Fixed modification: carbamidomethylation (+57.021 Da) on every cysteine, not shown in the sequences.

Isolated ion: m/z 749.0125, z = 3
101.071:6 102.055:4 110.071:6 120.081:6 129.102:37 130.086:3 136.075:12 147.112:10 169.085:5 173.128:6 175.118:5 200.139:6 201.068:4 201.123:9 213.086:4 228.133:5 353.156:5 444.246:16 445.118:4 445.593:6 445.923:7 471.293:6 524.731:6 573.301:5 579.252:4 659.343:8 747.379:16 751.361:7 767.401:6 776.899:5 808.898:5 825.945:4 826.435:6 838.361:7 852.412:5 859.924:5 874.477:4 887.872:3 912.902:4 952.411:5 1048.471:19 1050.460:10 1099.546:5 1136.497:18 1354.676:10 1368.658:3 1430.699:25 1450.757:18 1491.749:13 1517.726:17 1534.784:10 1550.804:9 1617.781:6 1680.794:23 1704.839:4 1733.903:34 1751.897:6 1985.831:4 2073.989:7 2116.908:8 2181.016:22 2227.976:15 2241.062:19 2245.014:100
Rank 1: no peptide assigned
Precursor neutral mass: 2244.016 Da

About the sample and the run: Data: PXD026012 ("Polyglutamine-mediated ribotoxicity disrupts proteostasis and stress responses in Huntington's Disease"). Species listed for the study: Homo sapiens and Mus musculus. The study asks how polyglutamine-expanded huntingtin disrupts translation, leading to ribosome pausing, collisions and eIF5A depletion in Huntington's disease models. Proteomics was done on isolated polysomes, including RNase-digested polysomes, and on detergent-resistant aggregate fractions from HD mouse brain and cultured cells. Protease used: trypsin. Peaks come from MaxQuant's processed lists, in which most multiply charged fragments are given as 1+.